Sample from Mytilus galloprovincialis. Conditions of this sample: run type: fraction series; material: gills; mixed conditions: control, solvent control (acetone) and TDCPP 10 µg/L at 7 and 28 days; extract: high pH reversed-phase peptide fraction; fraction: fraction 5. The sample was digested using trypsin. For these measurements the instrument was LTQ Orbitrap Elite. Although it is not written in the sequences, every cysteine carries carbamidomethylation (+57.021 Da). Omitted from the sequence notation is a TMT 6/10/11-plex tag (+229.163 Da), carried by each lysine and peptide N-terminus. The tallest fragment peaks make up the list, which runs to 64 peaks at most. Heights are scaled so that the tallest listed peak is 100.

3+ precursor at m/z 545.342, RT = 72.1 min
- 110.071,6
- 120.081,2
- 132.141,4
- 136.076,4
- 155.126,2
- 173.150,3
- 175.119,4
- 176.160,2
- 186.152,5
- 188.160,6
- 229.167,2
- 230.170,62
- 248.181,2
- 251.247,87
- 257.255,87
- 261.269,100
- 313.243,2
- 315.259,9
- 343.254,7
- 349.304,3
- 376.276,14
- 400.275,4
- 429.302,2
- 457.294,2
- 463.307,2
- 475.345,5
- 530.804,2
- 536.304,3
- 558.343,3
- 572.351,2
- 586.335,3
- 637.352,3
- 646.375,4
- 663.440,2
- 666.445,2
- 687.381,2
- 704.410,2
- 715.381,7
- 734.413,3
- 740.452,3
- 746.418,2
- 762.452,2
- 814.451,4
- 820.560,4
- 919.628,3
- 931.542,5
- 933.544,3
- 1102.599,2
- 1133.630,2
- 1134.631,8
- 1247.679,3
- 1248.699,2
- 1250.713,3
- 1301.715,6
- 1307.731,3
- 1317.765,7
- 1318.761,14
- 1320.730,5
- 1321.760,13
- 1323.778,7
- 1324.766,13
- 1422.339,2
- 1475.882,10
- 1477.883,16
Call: INEEVSKK
Estimated confidence: 0.90
Calculated monoisotopic mass: 1633.0019 Da
Bond coverage: 6 of 7
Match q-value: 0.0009
Peak identities:
- 110.071,6 "n/a"
- 120.081,2 "n/a"
- 132.141,4 "n/a"
- 136.076,4 "n/a"
- 155.126,2 "n/a"
- 173.150,3 "n/a"
- 175.119,4 "n/a"
- 176.160,2 "n/a"
- 186.152,5 "n/a"
- 188.160,6 "n/a"
- 229.167,2 "n/a"
- 230.170,62 "intact tag"
- 248.181,2 "n/a"
- 251.247,87 "n/a"
- 257.255,87 "n/a"
- 261.269,100 "n/a"
- 313.243,2 "n/a"
- 315.259,9 "a1+"
- 343.254,7 "b1+"
- 349.304,3 "n/a"
- 376.276,14 "y1+"
- 400.275,4 "n/a"
- 429.302,2 "a2+"
- 457.294,2 "b2+"
- 463.307,2 "n/a"
- 475.345,5 "n/a"
- 530.804,2 "n/a"
- 536.304,3 "n/a"
- 558.343,3 "a3+"
- 572.351,2 "n/a"
- 586.335,3 "b3+"
- 637.352,3 "n/a"
- 646.375,4 "y7++"
- 663.440,2 "n/a"
- 666.445,2 "n/a"
- 687.381,2 "a4+"
- 704.410,2 "n/a"
- 715.381,7 "b4+"
- 734.413,3 "n/a"
- 740.452,3 "n/a"
- 746.418,2 "n/a"
- 762.452,2 "n/a"
- 814.451,4 "b5+"
- 820.560,4 "y3+"
- 919.628,3 "y4+"
- 931.542,5 "n/a"
- 933.544,3 "n/a"
- 1102.599,2 "n/a"
- 1133.630,2 "n/a"
- 1134.631,8 "n/a"
- 1247.679,3 "n/a"
- 1248.699,2 "n/a"
- 1250.713,3 "n/a"
- 1301.715,6 "n/a"
- 1307.731,3 "n/a"
- 1317.765,7 "n/a"
- 1318.761,14 "n/a"
- 1320.730,5 "n/a"
- 1321.760,13 "n/a"
- 1323.778,7 "n/a"
- 1324.766,13 "n/a"
- 1422.339,2 "n/a"
- 1475.882,10 "n/a"
- 1477.883,16 "n/a"